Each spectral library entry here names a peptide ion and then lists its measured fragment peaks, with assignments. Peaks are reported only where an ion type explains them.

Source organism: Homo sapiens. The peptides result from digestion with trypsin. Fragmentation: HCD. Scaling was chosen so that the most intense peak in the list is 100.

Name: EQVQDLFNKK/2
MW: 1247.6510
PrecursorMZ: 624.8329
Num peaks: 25
101.071 47 immonium Q
102.055 13 a1
120.081 24 immonium F
129.102 76 y1-H2O
130.086 31 y1-NH3
147.113 58 y1
240.098 100 b2-H2O
241.081 12 b2-NH3
258.108 48 b2
275.209 10 y2
339.166 26 b3-H2O
343.162 6 int. VQD
376.184 7 int. DLF
389.253 8 y3
496.283 11 y8++
536.321 11 y4
551.800 10 y9-NH3++
615.827 55 parent-H2O++
649.401 13 y5
764.427 30 y6
874.471 9 y7-H2O
875.465 33 y7-NH3
892.478 8 y7
893.489 8 y7 iso1
991.567 10 y8
How sure: 99%

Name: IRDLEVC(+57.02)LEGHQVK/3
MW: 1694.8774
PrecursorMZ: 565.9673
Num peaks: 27
101.072 16 immonium Q
102.056 20 immonium E
110.072 38 immonium H
129.103 84 y1-H2O
130.087 32 y1-NH3
133.043 64 immonium C(cam)
147.113 48 y1
246.182 10 y2
323.147 10 int. GHQ
357.213 8 y3-NH3
374.240 12 y3
452.190 10 int. EGHQ
485.741 8 y8++
498.305 15 b4
511.299 10 y4
526.277 14 y9-H2O++
535.283 9 y9++
568.321 41 y5
627.346 100 b5
679.351 14 y6-H2O
697.364 58 y6
725.860 12 b12++
726.417 69 b6
810.448 37 y7
886.446 30 b7
970.477 21 y8
999.523 8 b8
How sure: 99%